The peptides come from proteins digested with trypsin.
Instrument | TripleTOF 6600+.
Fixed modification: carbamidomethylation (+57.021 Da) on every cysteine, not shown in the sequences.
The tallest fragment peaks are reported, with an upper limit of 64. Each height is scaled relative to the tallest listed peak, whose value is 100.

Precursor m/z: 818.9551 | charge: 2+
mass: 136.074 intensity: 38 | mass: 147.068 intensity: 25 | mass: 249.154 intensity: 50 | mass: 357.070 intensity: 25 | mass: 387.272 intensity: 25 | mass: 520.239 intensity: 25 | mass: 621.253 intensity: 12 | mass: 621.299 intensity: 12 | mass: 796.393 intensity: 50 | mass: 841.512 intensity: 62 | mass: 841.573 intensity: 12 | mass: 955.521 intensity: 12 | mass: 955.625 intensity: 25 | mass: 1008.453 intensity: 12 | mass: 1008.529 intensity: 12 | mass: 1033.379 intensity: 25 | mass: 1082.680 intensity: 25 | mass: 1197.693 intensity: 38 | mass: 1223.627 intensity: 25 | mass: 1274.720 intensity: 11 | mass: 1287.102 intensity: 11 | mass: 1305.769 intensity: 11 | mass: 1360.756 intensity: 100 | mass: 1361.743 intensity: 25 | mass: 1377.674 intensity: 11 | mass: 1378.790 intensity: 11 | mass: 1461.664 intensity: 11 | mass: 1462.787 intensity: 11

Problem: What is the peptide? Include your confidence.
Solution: IYYDQLLNNLVIR - secure

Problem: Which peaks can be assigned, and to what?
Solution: 387.272 is y3; 841.512 is y7; 1082.680 is y9; 1197.693 is y10; 1360.756 is y11; 796.393 is b6; 1462.787 is b12; 520.239 is internal YDQL; 136.074 is immonium Y

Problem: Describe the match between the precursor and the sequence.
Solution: Expected m/z 818.9565; deviation -1.7 ppm.

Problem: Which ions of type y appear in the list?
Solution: y3, y7, y9, y10 and y11.

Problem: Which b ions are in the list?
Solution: b6 and b12.